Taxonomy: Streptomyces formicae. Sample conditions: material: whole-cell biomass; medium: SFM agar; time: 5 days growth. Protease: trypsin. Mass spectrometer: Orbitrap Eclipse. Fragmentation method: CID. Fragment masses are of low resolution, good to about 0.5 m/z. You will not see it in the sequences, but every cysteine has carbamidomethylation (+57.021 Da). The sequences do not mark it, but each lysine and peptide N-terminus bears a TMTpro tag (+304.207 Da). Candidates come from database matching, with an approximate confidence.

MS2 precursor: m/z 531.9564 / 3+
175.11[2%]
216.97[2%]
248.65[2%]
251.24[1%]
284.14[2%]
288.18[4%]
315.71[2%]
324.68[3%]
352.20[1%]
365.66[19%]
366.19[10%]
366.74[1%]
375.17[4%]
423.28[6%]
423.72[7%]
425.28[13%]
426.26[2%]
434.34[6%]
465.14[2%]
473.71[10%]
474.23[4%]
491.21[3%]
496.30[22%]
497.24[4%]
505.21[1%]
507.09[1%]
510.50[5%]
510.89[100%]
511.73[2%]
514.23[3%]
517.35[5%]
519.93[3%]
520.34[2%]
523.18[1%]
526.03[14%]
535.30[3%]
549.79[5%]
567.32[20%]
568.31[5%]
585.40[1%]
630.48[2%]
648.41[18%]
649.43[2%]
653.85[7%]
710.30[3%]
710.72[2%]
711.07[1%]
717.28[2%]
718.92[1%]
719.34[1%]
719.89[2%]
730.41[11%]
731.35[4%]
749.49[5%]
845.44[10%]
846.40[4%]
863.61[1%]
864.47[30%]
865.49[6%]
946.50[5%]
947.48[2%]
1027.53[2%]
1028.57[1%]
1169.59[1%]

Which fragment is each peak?
| m/z | ion |
|---|---|
| 288.18 | y2 |
| 425.28 | y3 |
| 496.30 | y4 |
| 248.65 | y4++ |
| 567.32 | y5 |
| 284.14 | y5++ |
| 730.41 | y6 |
| 365.66 | y6++ |
| 845.44 | y7 |
| 423.28 | y7++ |
| 946.50 | y8 |
| 473.71 | y8++ |
| 434.34 | b1 |
| 535.30 | b2 |
| 648.41 | b3 |
| 749.49 | b4 |
| 864.47 | b5 |
| 1027.53 | b6 |
| 514.23 | b6++ |
| 549.79 | b7++ |
| 1169.59 | b8 |
| 653.85 | b9++ |
| 710.30 | b10++ |
| 517.35 | b2-H2O |
| 526.03 | prec-H2O+++ |
| 426.26 | y3 13C |
| 497.24 | y4 13C |
| 568.31 | y5 13C |
| 649.43 | b3 13C |
| 846.40 | y7 13C |
| 865.49 | b5 13C |
| 947.48 | y8 13C |
| 1028.57 | b6 13C |

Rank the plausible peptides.
ETLTDYAAHLR (prob. 0.99)

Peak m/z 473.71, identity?
m/z 473.71 = y8++; the last 8 residues (TDYAAHLR), charge 2+.

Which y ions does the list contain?
y2, y3, y4, y5, y6, y7 and y8.

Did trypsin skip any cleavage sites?
No missed cleavages.